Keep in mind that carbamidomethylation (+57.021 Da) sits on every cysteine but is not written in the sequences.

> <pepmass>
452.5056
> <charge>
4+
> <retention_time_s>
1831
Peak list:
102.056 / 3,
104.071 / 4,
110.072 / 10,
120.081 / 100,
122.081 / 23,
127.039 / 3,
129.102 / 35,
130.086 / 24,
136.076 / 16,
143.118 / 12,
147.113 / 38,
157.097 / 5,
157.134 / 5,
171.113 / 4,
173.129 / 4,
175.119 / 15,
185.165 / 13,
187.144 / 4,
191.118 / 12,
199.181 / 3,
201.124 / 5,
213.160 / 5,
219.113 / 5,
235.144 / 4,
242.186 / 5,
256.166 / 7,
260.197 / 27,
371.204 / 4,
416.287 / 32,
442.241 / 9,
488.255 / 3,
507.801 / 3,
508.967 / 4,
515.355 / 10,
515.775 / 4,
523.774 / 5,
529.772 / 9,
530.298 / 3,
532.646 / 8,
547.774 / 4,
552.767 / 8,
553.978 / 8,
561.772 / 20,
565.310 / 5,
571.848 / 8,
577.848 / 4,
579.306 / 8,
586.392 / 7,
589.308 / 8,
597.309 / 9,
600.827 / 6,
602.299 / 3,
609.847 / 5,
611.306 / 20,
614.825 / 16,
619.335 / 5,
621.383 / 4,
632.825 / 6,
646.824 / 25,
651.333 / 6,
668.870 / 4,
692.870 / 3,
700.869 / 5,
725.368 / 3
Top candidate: FAVRDM(ox)RQ(deam)TVAVGVIK
Reliability: highly likely
Modified residues: oxidation on M6 and deamidation on Q8
Formula: C79H135N23O23S
Monoisotopic mass: 1805.9822 Da
Share of listed intensity explained: 68%
Backbone bonds with an ion: 9 of 15
Measured neutral mass: 1805.993 Da
Order not shown by the fragments: V3-D5, M6-T9, G13-V14
Identified fragments: immonium F at 120.08, y_1-18 at 129.10, y_1-17 at 130.09, internal-AV-28 at 143.12, y_1 at 147.11, internal-VG at 157.10, internal-AV at 171.11, internal-TV-28 at 173.13, internal-VI-28 at 185.17, a_2 at 191.12, internal-TV at 201.12, internal-VI at 213.16, b_2 at 219.11, y_2-18 at 242.19, internal-VGV at 256.17, y_2 at 260.20, internal-VRD at 371.20, y_4 at 416.29, internal-AVRD at 442.24, y_5 at 515.36, y_14^3+ at 530.30, b_9-18^2+ at 552.77, y_15^3+ at 553.98, b_9^2+ at 561.77, y_11-64^2+ at 577.85, y_6 at 586.39, b_5 at 589.31, b_10-18^2+ at 602.30, y_11^2+ at 609.85, b_10^2+ at 611.31, b_11^2+ at 646.82

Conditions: Palaeoproteomic analysis of the ground layer of canvas paintings from the Danish Golden Age, to identify the protein-based materials used. Samples from ten paintings were digested and measured by LC-MS/MS alongside laboratory blanks, and the data were also processed with a metabolomics workflow. Sample details: material: painting ground layer (canvas). Digestion was done with trypsin. Spectra were recorded on Q Exactive HF using HCD fragmentation.